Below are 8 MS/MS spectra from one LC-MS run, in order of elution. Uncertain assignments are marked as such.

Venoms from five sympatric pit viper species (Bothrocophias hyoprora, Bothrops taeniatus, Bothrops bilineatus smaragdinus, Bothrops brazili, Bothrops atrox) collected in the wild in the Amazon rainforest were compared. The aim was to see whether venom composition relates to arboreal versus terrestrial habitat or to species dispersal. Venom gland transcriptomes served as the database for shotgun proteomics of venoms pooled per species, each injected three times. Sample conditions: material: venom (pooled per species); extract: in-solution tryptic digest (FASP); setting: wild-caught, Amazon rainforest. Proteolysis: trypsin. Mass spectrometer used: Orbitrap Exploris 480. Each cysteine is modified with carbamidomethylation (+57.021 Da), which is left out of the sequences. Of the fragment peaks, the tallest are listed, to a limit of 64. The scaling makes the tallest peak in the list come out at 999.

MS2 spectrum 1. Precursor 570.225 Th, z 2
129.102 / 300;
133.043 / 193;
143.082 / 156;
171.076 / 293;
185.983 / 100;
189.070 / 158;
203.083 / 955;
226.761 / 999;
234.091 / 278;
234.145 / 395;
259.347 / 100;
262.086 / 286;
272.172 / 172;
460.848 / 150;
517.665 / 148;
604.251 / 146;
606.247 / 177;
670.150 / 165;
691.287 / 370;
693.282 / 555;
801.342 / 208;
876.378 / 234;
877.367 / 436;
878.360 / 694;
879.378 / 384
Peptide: CTGQSGDCPR via the M+2 peak (0.85) / none of these (0.15)
Mods: only the fixed ones; Bond coverage: 4 of 9
Fragment ions:
- a1, 133.04
- a2, 234.09
- b2, 262.09
- y2, 272.17
- y5, 604.25
- y6, 691.29

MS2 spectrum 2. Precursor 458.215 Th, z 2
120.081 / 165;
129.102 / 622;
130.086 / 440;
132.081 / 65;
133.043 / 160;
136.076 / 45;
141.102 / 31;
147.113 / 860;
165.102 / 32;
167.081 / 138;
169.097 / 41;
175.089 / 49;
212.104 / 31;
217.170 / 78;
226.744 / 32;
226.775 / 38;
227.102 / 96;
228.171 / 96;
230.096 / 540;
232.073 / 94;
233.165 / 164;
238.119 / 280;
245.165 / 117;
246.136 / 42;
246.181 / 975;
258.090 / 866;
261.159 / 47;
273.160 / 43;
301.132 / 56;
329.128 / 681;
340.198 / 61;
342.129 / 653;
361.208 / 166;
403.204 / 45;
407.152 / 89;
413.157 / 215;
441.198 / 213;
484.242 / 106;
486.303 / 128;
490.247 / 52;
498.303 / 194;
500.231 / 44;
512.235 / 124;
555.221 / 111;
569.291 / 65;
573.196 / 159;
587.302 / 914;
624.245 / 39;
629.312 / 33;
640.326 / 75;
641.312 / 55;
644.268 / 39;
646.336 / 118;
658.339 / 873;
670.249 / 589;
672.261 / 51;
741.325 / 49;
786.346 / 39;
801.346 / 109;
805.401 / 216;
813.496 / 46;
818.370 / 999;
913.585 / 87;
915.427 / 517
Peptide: PCAPEDVK (0.99)
Mods: only the fixed ones; Bond coverage: 7 of 7
Fragment ions:
- y1-H2O, 129.10
- y1-NH3, 130.09
- C(cam) immonium, 133.04
- internal AP-CO, 141.10
- y1, 147.11
- internal AP, 169.10
- internal PE, 227.10
- y2-H2O, 228.17
- a2, 230.10
- internal CA, 232.07
- y2, 246.18
- b2, 258.09
- a3, 301.13
- b3, 329.13
- internal PED, 342.13
- y3, 361.21
- internal PEDV, 441.20
- y4, 490.25
- b5, 555.22
- y5-H2O, 569.29
- y5, 587.30
- y6-H2O, 640.33
- y6-NH3, 641.31
- y6, 658.34
- b6, 670.25
- y7-NH3, 801.35
- y7, 818.37
- parent, 915.43

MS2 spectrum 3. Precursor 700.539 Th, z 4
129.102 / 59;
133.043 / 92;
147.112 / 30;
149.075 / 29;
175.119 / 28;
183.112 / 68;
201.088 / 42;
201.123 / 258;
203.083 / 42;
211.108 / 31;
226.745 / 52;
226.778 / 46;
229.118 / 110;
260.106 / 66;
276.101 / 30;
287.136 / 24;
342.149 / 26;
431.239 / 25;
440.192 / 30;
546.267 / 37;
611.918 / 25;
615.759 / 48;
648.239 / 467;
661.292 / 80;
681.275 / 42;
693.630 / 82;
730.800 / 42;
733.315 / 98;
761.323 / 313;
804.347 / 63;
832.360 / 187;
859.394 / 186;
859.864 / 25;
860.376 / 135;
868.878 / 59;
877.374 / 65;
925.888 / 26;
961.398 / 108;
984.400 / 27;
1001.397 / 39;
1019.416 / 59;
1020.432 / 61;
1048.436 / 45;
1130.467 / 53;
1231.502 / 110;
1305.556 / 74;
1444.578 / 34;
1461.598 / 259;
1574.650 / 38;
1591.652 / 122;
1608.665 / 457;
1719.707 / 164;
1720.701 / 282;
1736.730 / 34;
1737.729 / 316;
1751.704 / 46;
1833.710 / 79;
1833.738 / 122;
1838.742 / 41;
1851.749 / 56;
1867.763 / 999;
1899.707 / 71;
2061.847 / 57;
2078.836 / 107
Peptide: RSECDIAESCTGQSAQCPTDDFHK (0.99)
Mods: only the fixed ones; Bond coverage: 12 of 23
Fragment ions:
- y1-H2O, 129.10
- C(cam) immonium, 133.04
- y1, 147.11
- y7(3+), 287.14
- y3, 431.24
- y4, 546.27
- b5, 648.24
- y5, 661.29
- b6, 761.32
- b7, 832.36
- y7, 859.39
- b8, 961.40
- y17(2+), 984.40
- y8, 1019.42
- b9, 1048.44
- y11, 1305.56
- y14-NH3, 1574.65
- y15, 1751.70
- y16, 1838.74

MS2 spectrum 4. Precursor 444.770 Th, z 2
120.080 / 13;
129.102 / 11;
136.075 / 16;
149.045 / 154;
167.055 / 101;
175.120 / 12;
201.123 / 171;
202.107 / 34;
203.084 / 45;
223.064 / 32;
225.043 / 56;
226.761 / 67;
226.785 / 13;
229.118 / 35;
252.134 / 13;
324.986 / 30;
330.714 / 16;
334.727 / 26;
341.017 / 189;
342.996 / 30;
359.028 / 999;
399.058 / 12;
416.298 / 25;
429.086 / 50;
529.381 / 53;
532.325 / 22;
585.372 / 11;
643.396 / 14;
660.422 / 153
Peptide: no reliable match

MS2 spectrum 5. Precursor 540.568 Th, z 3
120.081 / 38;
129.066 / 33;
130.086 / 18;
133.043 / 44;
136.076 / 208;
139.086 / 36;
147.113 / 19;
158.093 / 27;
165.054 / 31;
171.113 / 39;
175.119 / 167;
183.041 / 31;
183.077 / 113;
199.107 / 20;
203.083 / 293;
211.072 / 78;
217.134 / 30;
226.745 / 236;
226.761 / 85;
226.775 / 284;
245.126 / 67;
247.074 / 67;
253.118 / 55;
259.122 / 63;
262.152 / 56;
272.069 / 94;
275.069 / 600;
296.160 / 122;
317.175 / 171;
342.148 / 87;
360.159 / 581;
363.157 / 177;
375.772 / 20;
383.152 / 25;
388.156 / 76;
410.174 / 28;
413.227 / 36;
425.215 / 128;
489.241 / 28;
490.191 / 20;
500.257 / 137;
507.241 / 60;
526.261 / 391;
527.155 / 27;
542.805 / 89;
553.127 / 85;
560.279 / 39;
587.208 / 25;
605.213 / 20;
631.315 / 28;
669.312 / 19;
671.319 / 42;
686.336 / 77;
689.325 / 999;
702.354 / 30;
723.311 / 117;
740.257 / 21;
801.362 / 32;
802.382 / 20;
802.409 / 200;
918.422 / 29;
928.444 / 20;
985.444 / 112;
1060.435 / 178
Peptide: TPFECPSDWSTHR (0.90)
Mods: only the fixed ones; Bond coverage: 7 of 12
Fragment ions:
- F immonium, 120.08
- C(cam) immonium, 133.04
- y1-NH3, 158.09
- a2, 171.11
- y1, 175.12
- b2, 199.11
- y3, 413.23
- y4, 500.26
- y5-NH3, 669.31
- y5, 686.34
- y6, 801.36
- y8, 985.44

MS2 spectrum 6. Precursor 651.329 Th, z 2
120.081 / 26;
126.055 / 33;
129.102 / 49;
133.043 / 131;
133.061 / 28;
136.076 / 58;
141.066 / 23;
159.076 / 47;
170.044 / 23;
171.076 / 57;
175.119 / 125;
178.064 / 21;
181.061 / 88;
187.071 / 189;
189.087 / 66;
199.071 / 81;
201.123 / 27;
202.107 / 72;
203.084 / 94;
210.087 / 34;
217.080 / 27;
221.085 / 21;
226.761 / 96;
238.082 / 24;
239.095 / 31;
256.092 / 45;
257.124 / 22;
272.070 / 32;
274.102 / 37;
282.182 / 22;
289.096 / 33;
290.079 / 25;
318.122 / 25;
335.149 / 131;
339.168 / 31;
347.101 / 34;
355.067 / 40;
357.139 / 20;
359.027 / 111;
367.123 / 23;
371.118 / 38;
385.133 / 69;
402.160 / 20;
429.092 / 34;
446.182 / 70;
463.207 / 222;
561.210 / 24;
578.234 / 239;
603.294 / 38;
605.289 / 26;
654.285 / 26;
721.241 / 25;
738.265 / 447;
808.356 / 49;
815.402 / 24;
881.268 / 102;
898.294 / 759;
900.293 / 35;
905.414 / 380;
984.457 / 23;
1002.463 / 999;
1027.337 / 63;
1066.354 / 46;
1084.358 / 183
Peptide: ISVPPSASDCLR (0.65) / none of these (0.35)
Fragment ions:
- C(cam) immonium, 133.04
- y1, 175.12
- b2, 201.12
- internal ASD-H2O, 256.09
- internal ASD, 274.10
- b3-H2O, 282.18
- y7, 808.36
- y8, 905.41
- y9-H2O, 984.46
- y9, 1002.46

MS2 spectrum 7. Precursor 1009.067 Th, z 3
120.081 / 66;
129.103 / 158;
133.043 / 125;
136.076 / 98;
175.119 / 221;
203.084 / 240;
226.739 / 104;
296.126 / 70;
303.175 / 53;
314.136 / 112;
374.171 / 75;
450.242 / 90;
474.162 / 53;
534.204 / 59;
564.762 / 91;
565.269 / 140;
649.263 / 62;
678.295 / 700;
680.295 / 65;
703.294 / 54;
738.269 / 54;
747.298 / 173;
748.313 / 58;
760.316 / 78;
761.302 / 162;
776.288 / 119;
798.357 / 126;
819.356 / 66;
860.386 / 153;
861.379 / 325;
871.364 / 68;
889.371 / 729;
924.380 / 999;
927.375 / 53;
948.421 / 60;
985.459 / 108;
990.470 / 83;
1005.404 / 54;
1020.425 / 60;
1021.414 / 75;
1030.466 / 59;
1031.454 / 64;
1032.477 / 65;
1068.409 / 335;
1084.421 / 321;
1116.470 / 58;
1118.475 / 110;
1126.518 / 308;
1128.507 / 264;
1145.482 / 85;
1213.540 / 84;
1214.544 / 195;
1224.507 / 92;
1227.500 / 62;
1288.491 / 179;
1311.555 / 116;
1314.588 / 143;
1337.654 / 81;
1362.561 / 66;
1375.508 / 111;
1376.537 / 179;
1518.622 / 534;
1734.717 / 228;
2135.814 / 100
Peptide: AAKDDCDLPESCTGQ(deam)SGFCPM(ox)DDFQR via the M+1 peak (0.45) / AAKDDCDLPESCTGQSGFCPM(ox)DDFQR via the M+2 peak (0.40)
The extra dalton could be deamidation or an isotope peak.
Fragment ions (first sequence):
- F immonium, 120.08
- C(cam) immonium, 133.04
- y1, 175.12
- y2, 303.18
- y3, 450.24
- internal PESC, 474.16
- y8-NH3(2+), 534.20
- y4, 565.27
- y5, 680.30
- b7, 776.29
- y7-CH4SO, 860.39
- a8, 861.38
- b8-H2O, 871.36
- b8, 889.37
- y7, 924.38
- y18(2+), 1068.41
- y8, 1084.42
- y10-CH4SO, 1224.51
- y10, 1288.49
- y18, 2135.81

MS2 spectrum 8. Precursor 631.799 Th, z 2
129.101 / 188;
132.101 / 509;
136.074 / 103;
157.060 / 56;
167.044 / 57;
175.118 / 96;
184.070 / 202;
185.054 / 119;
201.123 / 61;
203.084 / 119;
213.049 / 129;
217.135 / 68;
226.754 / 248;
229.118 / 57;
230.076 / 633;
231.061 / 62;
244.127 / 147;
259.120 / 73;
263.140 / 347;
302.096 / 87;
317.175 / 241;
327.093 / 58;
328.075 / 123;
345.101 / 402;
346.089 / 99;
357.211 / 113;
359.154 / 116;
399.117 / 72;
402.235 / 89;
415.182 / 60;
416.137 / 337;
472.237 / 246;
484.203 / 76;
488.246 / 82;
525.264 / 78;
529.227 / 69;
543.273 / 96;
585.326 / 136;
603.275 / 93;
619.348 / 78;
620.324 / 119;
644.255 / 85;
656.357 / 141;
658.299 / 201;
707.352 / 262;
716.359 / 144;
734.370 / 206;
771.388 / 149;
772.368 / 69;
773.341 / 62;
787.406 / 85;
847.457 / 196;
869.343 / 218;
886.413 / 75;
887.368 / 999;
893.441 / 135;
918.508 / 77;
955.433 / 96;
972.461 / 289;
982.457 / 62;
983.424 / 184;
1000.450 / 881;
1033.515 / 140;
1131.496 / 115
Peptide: NDDALDKDLML (0.99)
Mods: none; Bond coverage: 8 of 10
Fragment ions:
- y1, 132.10
- internal LD-CO, 201.12
- b2-NH3, 213.05
- internal LD, 229.12
- b2, 230.08
- internal DD, 231.06
- internal DK, 244.13
- y2, 263.14
- internal DDA, 302.10
- b3-H2O, 327.09
- b3-NH3, 328.08
- b3, 345.10
- internal LDK, 357.21
- internal DKD, 359.15
- b4-NH3, 399.12
- internal DDAL, 415.18
- b4, 416.14
- internal LDKD, 472.24
- b5, 529.23
- y5, 619.35
- b6, 644.26
- y6-H2O, 716.36
- y6, 734.37
- y7, 847.46
- b8, 887.37
- a9, 972.46
- b9-NH3, 983.42
- b9, 1000.45
- y9, 1033.52
- b10, 1131.50